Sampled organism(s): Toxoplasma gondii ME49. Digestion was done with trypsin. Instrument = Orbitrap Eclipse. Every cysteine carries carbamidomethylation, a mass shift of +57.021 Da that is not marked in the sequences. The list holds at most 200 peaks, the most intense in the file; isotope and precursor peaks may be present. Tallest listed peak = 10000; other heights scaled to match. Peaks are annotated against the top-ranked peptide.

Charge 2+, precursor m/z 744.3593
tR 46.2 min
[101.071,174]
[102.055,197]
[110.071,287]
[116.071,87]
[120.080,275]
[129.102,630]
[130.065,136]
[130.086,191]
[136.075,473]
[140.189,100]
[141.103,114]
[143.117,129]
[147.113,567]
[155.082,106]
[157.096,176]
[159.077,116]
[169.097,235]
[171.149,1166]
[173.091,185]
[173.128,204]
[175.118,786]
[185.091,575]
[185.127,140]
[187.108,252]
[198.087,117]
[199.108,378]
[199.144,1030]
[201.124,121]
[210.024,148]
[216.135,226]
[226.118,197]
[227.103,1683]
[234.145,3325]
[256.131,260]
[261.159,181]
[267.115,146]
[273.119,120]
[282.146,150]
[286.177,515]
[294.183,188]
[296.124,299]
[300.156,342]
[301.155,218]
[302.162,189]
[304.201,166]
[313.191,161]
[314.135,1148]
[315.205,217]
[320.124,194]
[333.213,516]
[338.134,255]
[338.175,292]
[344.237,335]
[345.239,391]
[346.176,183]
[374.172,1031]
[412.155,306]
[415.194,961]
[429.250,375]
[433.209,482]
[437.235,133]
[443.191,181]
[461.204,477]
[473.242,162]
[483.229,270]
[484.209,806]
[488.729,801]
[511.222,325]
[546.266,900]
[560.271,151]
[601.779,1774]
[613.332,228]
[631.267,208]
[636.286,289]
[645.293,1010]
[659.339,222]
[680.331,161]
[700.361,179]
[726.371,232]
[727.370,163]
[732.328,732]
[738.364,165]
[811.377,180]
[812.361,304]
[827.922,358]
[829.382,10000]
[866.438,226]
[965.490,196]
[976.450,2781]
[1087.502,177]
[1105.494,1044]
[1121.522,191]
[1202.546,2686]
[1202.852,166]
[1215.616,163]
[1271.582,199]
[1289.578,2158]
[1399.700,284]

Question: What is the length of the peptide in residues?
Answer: Its length is 14 residues.

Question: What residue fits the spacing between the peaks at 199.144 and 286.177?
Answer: The residue matching the gap of 87.033 is serine (S), residue mass 87.032.

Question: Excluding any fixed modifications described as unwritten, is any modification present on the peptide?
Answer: Nope.

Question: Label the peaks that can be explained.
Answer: 175.118 -> y1 | 546.266 -> y5 | 732.328 -> y7 | 829.382 -> y8 | 415.194 -> y8 2+ | 976.450 -> y9 | 488.729 -> y9 2+ | 1105.494 -> y10 | 1202.546 -> y11 | 601.779 -> y11 2+ | 1289.578 -> y12 | 645.293 -> y12 2+ | 199.144 -> b2 | 286.177 -> b3 | 659.339 -> b6 | 811.377 -> y8-H2O | 812.361 -> y8-NH3 | 636.286 -> y12-H2O 2+ | 171.149 -> a2 | 155.082 -> int. PG | 157.096 -> int. SP-CO | 169.097 -> int. VS-H2O | 185.091 -> int. SP | 187.108 -> int. VS | 199.108 -> int. PE-CO | 227.103 -> int. PE | 296.124 -> int. SPE-H2O | 314.135 -> int. SPE | 374.172 -> int. PEF | 461.204 -> int. SPEF | 102.055 -> imm E | 120.080 -> imm F

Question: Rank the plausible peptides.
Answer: VVSPEFPGEGENAR (0.99)